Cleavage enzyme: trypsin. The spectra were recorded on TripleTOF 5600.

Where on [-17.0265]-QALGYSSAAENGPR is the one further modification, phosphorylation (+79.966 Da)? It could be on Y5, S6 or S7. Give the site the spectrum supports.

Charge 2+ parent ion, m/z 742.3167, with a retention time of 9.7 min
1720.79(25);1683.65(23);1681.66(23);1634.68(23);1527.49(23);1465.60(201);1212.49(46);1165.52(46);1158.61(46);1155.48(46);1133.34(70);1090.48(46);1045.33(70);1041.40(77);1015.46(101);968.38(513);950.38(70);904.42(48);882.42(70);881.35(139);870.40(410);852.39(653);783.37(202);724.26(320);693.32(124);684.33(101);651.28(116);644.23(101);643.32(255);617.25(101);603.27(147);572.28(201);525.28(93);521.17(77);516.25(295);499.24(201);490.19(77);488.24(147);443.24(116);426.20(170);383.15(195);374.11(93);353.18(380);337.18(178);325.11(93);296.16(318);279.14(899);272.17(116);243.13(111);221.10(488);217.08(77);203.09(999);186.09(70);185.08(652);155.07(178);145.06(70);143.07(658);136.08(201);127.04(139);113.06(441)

b6 at 603.27 and y8 at 881.35 can be explained by S7 but not by S6. Evidence: b5 at 516.25, b6 at 603.27 and y9 at 968.38. Fits S7. Does not fit Y5. Position of the modification: S7. Written out: [-17.0265]-QALGYSS[+79.9663]AAENGPR.

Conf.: secure
Labelled peaks: 968.38 = y9, 870.40 = y9-H3PO4, 353.18 = b4, 296.16 = b3, 516.25 = b5, 643.32 = y6, 783.37 = y8-H3PO4, 572.28 = y5, 603.27 = b6, 881.35 = y8, 693.32 = prec-H3PO4++, 272.17 = y2, 443.24 = y4, 651.28 = y12++, 1041.40 = b10, 950.38 = y9-H2O, 1090.48 = y11-H3PO4